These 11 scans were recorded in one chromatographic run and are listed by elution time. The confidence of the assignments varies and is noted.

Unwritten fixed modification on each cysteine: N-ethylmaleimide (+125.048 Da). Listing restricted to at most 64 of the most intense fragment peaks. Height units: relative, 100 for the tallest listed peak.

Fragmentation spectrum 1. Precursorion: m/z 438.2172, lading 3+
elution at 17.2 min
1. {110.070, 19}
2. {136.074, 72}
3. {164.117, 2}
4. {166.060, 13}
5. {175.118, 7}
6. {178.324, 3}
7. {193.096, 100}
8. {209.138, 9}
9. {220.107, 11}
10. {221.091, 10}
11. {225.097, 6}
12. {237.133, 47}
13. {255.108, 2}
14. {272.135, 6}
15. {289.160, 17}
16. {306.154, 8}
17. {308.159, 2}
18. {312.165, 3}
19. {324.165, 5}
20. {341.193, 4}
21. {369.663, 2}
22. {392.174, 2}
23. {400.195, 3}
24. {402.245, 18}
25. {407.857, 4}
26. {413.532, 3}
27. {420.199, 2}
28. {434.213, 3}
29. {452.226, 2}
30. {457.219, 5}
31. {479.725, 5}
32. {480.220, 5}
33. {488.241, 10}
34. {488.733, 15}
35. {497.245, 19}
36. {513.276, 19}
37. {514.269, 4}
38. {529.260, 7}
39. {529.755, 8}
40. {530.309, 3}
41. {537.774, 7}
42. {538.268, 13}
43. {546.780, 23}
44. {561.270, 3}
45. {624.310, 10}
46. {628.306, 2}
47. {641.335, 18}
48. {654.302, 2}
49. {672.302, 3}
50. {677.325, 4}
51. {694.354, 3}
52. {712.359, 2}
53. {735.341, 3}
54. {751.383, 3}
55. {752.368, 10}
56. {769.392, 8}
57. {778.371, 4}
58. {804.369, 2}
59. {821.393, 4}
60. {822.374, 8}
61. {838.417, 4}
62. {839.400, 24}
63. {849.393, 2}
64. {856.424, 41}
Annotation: 175.118 = y1 +R, 289.160 = y2 +N, 402.245 = y3 +L, 530.309 = y4 +Q, 641.335 = y5 +Q[-17.0265], 769.392 = y6 +Q, 856.424 = y7 +S, 497.245 = y8^2+ +H, 546.780 = y9^2+ +V, 628.306 = y10^2+ +Y, 221.091 = b2 +GY, 457.219 = b4 +VH, 672.302 = b6 +SQ, 392.174 = b7^2+ +Q[-17.0265], 272.135 = y2-NH3, 513.276 = y4-NH3, 624.310 = y5-NH3, 752.368 = y6-NH3, 838.417 = y7-H2O, 839.400 = y7-NH3, 420.199 = y7-NH3^2+, 488.241 = y8-H2O^2+, 488.733 = y8-NH3^2+, 537.774 = y9-H2O^2+, 538.268 = y9-NH3^2+, 220.107 = b4-H2O^2+, 654.302 = b6-H2O, 193.096 = a2, 209.138 = internal VH-CO, 225.097 = internal HS, 237.133 = internal VH, 306.154 = internal VHS-H2O, 324.165 = internal VHS, 400.195 = internal YVH, 452.226 = internal VHSQ, 110.070 = immonium H, 136.074 = immonium Y
Sequence: GYVHSQQ[-17.0265]QLNR
Certainty: more likely than not, 65%
Next best: GYVHSQQQ[-17.0265]LNR (less likely, 10%)
The doubt is over which residue is modified.

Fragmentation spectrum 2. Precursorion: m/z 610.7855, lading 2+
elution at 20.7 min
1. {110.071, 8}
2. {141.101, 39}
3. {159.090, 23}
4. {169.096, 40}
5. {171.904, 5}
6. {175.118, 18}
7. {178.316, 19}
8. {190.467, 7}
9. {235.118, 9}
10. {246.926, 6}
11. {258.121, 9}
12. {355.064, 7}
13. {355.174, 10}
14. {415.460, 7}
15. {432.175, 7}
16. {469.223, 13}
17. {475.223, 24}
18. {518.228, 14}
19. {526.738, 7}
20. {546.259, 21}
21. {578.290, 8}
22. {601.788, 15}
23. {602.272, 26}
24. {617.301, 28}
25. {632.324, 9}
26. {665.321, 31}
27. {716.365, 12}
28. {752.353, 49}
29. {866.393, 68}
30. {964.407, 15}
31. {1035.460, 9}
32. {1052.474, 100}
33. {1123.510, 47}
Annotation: 175.118 = y1 +R, 578.290 = y5, 665.321 = y6 +S, 752.353 = y7 +S, 866.393 = y8 +N, 1052.474 = y9 +W, 526.738 = y9^2+, 1123.510 = y10 +A, 169.096 = b2 +PA, 355.174 = b3 +W, 469.223 = b4 +N, 1035.460 = y9-NH3, 518.228 = y9-NH3^2+, 141.101 = a2, 601.788 = precursor-H2O^2+, 602.272 = precursor-NH3^2+, 159.090 = immonium W
Sequence: PAWNSSTNSTR
Certainty: almost certain, 99%
Next best: -

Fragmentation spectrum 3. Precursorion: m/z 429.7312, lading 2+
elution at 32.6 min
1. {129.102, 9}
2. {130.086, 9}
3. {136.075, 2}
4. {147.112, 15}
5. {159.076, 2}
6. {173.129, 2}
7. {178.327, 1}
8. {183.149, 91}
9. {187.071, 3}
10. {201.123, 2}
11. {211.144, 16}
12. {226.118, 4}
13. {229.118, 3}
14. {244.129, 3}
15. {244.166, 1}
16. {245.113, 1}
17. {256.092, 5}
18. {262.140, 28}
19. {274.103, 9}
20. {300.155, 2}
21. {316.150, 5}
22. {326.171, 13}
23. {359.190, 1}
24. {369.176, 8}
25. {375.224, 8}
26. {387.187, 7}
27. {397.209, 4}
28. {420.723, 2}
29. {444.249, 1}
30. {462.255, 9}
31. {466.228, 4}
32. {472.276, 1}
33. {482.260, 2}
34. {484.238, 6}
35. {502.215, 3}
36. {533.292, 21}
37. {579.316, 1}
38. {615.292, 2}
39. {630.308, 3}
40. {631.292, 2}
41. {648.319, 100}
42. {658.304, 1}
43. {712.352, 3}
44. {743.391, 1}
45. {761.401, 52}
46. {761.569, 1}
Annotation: 147.112 = y1 +K, 262.140 = y2 +D, 375.224 = y3 +I, 462.255 = y4 +S, 533.292 = y5 +A, 648.319 = y6 +D, 761.401 = y7 +I, 211.144 = b2 +PI, 326.171 = b3 +D, 397.209 = b4 +A, 484.238 = b5 +S, 712.352 = b7 +ID, 129.102 = y1-H2O, 130.086 = y1-NH3, 244.129 = y2-H2O, 245.113 = y2-NH3, 444.249 = y4-H2O, 630.308 = y6-H2O, 631.292 = y6-NH3, 316.150 = y6-NH3^2+, 743.391 = y7-H2O, 466.228 = b5-H2O, 579.316 = b6-H2O, 183.149 = a2, 420.723 = precursor-H2O^2+, 159.076 = internal AS, 173.129 = internal SI-CO, 187.071 = internal DA, 201.123 = internal SI, 229.118 = internal ID, 256.092 = internal DAS-H2O, 274.103 = internal DAS, 300.155 = internal IDA, 387.187 = internal IDAS
Sequence: PIDASIDK
Certainty: almost certain, 99%
Next best: -

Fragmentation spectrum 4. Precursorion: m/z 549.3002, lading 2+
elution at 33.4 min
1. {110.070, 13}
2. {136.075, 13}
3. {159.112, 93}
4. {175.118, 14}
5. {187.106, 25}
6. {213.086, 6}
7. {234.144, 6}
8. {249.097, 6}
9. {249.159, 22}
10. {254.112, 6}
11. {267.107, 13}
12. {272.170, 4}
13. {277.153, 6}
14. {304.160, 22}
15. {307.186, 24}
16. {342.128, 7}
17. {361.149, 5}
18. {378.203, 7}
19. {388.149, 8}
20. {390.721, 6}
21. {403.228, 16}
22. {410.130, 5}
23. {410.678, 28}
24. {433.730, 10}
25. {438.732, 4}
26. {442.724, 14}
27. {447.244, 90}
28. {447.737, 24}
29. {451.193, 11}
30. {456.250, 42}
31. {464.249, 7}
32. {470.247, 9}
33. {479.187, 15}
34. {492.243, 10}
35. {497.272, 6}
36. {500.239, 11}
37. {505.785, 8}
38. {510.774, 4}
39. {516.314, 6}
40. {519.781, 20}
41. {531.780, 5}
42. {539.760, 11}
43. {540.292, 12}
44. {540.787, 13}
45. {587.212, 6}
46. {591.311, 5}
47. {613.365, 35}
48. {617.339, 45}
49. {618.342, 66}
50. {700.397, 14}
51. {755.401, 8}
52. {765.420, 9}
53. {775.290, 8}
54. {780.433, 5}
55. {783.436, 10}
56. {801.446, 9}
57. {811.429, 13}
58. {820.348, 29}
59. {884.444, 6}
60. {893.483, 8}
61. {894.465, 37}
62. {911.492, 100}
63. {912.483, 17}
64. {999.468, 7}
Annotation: 175.118 = y1 +R, 304.160 = y2 +E, 403.228 = y3 +V, 516.314 = y4 +L, 613.365 = y5 +P, 307.186 = y5^2+, 700.397 = y6 +S, 783.436 = y7 +T[-18.0106], 911.492 = y8 +Q, 456.250 = y8^2+, 505.785 = y9^2+ +V, 187.106 = b2 +SV, 765.420 = y7-H2O, 893.483 = y8-H2O, 894.465 = y8-NH3, 447.244 = y8-H2O^2+, 447.737 = y8-NH3^2+, 497.272 = y9-NH3^2+, 159.112 = a2, 540.292 = precursor-H2O^2+, 540.787 = precursor-NH3^2+
Sequence: SVQT[-18.0106]SPLVER
Certainty: highly likely, 85%
Next best: -

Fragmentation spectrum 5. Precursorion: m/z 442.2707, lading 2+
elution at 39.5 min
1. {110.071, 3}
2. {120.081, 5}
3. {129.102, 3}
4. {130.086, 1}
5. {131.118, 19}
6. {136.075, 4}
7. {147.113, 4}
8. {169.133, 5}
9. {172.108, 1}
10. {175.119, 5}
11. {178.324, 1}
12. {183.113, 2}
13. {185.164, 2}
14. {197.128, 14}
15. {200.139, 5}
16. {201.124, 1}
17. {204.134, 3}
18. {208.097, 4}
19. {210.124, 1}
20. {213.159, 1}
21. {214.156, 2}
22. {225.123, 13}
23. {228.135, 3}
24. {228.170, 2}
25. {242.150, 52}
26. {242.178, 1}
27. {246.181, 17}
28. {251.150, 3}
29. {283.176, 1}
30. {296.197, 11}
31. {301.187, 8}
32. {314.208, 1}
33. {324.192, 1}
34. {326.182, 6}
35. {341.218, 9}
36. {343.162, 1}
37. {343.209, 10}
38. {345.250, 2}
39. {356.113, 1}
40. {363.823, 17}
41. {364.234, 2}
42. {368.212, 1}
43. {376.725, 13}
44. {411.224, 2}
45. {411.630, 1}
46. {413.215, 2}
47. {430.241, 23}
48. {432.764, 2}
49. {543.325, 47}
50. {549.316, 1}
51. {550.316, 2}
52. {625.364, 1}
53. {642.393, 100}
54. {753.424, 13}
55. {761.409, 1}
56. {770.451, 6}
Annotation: 175.119 = y1 +R, 343.209 = y3 +PA, 430.241 = y4 +S, 543.325 = y5 +L, 642.393 = y6 +V, 770.451 = y7 +Q, 242.150 = b2 +LQ, 341.218 = b3 +V, 326.182 = y3-NH3, 413.215 = y4-NH3, 625.364 = y6-NH3, 753.424 = y7-NH3, 376.725 = y7-H2O^2+, 225.123 = b2-NH3, 324.192 = b3-NH3, 214.156 = a2, 183.113 = internal LS-H2O, 185.164 = internal VL-CO, 200.139 = internal QV-CO, 201.124 = internal LS, 213.159 = internal VL, 228.135 = internal QV
Sequence: LQVLSPAR
Certainty: almost certain, 99%
Next best: -

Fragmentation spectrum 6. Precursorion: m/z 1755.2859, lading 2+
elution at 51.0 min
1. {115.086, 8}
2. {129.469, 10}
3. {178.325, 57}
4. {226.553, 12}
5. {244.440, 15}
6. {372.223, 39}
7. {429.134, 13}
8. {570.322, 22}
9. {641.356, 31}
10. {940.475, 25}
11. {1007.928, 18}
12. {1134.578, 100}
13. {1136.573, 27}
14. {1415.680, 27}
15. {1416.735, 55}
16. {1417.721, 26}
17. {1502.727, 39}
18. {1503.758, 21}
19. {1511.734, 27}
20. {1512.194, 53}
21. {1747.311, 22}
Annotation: 372.223 = y3 +PQK, 570.322 = y5 +PT, 641.356 = y6 +A, 940.475 = y9 +PSD, 1134.578 = y11 +PP, 1502.727 = y15
Sequence: ETEEPGSSSTSPFTSSPSPDSPPSPPPSDAPTPQK
Certainty: about even, 60%
Next best: -

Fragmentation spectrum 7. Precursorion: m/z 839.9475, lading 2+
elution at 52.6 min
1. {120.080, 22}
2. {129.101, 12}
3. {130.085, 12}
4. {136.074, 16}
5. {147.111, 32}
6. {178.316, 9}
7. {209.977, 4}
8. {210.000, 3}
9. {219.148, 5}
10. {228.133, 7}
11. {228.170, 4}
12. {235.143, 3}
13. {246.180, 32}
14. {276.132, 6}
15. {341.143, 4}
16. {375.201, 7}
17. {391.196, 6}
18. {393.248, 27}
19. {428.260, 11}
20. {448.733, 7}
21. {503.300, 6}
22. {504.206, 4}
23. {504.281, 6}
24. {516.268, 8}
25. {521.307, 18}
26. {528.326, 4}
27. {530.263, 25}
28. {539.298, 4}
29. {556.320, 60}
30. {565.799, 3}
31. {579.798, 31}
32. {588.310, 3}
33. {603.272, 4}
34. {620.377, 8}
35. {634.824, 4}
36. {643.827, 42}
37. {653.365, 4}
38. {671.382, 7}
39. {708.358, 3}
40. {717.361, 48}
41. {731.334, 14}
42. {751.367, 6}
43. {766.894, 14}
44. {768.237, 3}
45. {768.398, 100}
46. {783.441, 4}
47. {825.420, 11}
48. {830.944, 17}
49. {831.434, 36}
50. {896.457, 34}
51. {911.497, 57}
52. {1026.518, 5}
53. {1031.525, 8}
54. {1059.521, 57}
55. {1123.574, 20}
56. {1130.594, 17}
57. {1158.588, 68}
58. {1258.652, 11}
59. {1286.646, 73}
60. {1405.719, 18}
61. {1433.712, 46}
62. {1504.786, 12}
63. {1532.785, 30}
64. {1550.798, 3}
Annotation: 147.111 = y1 +K, 246.180 = y2 +V, 393.248 = y3 +F, 521.307 = y4 +Q, 620.377 = y5 +V, 783.441 = y6 +Y, 911.497 = y8 +GA, 1026.518 = y9 +D, 1123.574 = y10 +P, 428.260 = b4, 556.320 = b5 +Q, 768.398 = b7 +PD, 825.420 = b8 +G, 896.457 = b9 +A, 448.733 = b9^2+, 1059.521 = b10 +Y, 530.263 = b10^2+, 1158.588 = b11 +V, 579.798 = b11^2+, 1286.646 = b12 +Q, 643.827 = b12^2+, 1433.712 = b13 +F, 717.361 = b13^2+, 1532.785 = b14 +V, 766.894 = b14^2+, 129.101 = y1-H2O, 130.085 = y1-NH3, 228.170 = y2-H2O, 503.300 = y4-H2O, 504.281 = y4-NH3, 1504.786 = y14-H2O, 751.367 = b7-NH3, 634.824 = b12-H2O^2+, 708.358 = b13-H2O^2+, 528.326 = a5, 1031.525 = a10, 1130.594 = a11, 1258.652 = a12, 1405.719 = a13, 830.944 = precursor-H2O^2+, 831.434 = precursor-NH3^2+, 228.133 = internal VQ, 276.132 = internal QF, 341.143 = internal QPD, 375.201 = internal VQF, 391.196 = internal YVQ, 504.206 = internal PDGAY, 603.272 = internal PDGAYV, 120.080 = immonium F, 136.074 = immonium Y
Sequence: RSIAQPDGAYVQFVK
Certainty: almost certain, 99%
Next best: -

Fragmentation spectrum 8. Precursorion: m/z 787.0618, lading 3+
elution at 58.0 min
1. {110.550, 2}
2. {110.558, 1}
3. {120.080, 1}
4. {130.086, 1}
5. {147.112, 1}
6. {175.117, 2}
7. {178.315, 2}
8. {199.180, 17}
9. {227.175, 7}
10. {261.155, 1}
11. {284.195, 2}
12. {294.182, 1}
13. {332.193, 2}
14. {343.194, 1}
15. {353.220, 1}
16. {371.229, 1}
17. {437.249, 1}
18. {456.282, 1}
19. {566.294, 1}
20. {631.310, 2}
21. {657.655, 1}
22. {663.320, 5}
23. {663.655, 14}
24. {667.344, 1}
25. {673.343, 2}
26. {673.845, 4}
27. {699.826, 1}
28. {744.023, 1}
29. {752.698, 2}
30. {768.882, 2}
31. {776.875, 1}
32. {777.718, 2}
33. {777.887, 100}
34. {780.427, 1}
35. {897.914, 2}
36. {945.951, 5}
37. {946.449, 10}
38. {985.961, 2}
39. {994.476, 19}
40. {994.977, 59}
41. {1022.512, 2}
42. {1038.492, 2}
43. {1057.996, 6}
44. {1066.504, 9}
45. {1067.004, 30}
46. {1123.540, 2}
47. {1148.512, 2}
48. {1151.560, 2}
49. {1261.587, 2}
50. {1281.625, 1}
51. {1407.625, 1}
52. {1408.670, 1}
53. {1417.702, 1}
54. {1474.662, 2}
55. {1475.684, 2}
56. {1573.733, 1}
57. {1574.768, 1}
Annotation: 175.117 = y1 +R, 437.249 = y3 +YV, 566.294 = y4 +E, 667.344 = y5 +T, 780.427 = y6 +L, 1022.512 = y9 +GGQ, 1151.560 = y10 +E, 1573.733 = y14, 945.951 = y17^2+ +PGY, 994.476 = y18^2+ +P, 1066.504 = y20^2+ +GS, 227.175 = b2 +LI, 284.195 = b3 +G, 371.229 = b4 +S, 985.961 = y18-NH3^2+, 1057.996 = y20-NH3^2+, 353.220 = b4-H2O, 199.180 = a2, 343.194 = internal QLT, 946.449 = y17^2+ M+1, 994.977 = y18^2+ M+1, 1067.004 = y20^2+ M+1
Sequence: LIGSPPGYVGHEEGGQLTEYVR with an M+1 precursor
Certainty: almost certain, 99%
Next best: -

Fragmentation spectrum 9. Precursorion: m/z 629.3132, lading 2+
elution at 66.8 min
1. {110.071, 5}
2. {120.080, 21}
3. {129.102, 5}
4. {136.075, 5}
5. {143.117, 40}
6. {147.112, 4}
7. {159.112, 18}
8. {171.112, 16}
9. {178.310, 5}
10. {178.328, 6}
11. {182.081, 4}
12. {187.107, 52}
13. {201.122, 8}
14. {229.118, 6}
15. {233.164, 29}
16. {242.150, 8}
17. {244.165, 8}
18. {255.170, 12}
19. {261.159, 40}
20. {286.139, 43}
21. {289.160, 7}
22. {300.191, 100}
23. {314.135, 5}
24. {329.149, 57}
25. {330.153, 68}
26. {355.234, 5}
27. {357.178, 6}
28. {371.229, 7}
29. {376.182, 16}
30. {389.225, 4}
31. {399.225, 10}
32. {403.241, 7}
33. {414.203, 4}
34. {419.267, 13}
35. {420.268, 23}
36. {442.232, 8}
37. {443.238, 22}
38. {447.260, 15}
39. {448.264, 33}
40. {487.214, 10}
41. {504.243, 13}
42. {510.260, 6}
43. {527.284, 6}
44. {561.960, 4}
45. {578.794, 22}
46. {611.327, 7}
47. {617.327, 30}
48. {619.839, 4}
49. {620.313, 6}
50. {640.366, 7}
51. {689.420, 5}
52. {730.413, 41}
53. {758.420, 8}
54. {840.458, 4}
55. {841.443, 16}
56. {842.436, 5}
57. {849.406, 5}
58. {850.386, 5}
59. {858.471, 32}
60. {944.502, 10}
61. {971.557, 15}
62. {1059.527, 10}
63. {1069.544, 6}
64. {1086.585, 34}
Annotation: 289.160 = y3 +GGR, 758.420 = y7, 944.502 = y8 +W, 1059.527 = y9 +D, 578.794 = y10^2+ +P, 314.135 = b3 +TPD, 171.112 = a2, 286.139 = a3, 620.313 = precursor-H2O^2+
Sequence: TPDWEQLVGGR
Certainty: more likely than not, 70%
Next best: -

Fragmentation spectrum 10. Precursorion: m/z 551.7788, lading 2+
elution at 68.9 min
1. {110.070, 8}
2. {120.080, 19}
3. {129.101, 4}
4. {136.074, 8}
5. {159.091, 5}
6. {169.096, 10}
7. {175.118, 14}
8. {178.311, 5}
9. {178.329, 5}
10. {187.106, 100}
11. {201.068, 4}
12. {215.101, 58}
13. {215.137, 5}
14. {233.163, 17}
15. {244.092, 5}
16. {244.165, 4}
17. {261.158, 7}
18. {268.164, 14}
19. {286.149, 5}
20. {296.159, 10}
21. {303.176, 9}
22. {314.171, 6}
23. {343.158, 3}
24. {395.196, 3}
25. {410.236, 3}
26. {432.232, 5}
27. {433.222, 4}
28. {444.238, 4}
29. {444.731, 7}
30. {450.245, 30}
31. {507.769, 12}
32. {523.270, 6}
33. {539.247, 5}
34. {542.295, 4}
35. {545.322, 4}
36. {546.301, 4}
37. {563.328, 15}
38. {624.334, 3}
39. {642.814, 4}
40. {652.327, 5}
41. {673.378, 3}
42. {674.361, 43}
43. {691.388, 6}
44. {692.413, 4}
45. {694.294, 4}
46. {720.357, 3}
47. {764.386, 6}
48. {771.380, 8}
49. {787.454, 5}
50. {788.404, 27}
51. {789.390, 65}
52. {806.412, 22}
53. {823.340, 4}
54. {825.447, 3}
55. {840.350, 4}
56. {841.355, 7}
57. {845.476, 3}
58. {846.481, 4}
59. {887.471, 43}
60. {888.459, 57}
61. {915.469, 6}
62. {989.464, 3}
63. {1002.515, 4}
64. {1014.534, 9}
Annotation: 175.118 = y1 +R, 303.176 = y2 +Q, 450.245 = y3 +F, 563.328 = y4 +L, 674.361 = y5 +Q[-17.0265], 789.390 = y6 +D, 395.196 = y6^2+, 888.459 = y7 +V, 444.731 = y7^2+, 215.101 = b2 +DV, 314.171 = b3 +V, 286.149 = y2-NH3, 432.232 = y3-H2O, 433.222 = y3-NH3, 546.301 = y4-NH3, 771.380 = y6-H2O, 296.159 = b3-H2O, 187.106 = a2, 233.163 = internal LF-CO, 261.158 = internal LF, 120.080 = immonium F
Sequence: DVVDQ[-17.0265]LFQR
Certainty: about even, 50%
Next best: -

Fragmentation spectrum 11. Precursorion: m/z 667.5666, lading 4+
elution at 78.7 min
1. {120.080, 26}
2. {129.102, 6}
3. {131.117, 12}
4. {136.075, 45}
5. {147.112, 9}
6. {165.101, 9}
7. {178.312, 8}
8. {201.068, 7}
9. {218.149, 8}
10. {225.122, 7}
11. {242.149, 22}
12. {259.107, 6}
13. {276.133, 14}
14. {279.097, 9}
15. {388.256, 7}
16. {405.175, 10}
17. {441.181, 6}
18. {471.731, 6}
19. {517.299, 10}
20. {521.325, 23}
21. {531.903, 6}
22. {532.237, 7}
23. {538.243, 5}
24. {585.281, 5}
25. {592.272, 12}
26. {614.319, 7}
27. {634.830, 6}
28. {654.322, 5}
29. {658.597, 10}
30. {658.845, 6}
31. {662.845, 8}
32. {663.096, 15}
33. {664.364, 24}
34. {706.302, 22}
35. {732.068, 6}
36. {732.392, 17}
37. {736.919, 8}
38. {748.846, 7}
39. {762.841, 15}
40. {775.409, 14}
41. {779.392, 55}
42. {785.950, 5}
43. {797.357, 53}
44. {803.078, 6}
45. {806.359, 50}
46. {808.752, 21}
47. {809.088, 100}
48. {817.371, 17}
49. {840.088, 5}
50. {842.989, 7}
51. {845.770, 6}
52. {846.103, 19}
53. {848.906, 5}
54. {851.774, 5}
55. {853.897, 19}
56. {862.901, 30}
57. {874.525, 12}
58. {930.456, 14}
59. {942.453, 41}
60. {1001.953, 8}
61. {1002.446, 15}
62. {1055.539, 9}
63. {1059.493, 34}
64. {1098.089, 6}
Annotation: 147.112 = y1 +K, 218.149 = y2 +A, 388.256 = y4 +AV, 517.299 = y5 +E, 664.364 = y6 +F, 779.392 = y7 +D, 942.453 = y8 +Y, 471.731 = y8^2+, 1055.539 = y9 +L, 614.319 = b5, 592.272 = b10^2+, 706.302 = b11^2+ +C, 762.841 = b12^2+ +L, 806.359 = b13^2+ +S, 862.901 = b14^2+ +L, 1001.953 = b16^2+ +YD, 129.102 = y1-H2O, 797.357 = b13-H2O^2+, 853.897 = b14-H2O^2+, 242.149 = internal AVA, 279.097 = internal YD, 441.181 = internal PPMD, 120.080 = immonium F, 136.075 = immonium Y
Sequence: RAEEKPPMDECLSLYDFEAVAK with an M+1 precursor
Certainty: almost certain, 99%
Next best: -

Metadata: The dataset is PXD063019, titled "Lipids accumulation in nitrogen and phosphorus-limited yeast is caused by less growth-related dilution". Species in the dataset: Yarrowia lipolytica and Rhodotorula toruloides. Conditions of this sample: strain: IFO0880; material: cells; method: label-free data-dependent acquisition, Orbitrap Fusion Lumos. Cleaved with trypsin. Fragmented by HCD.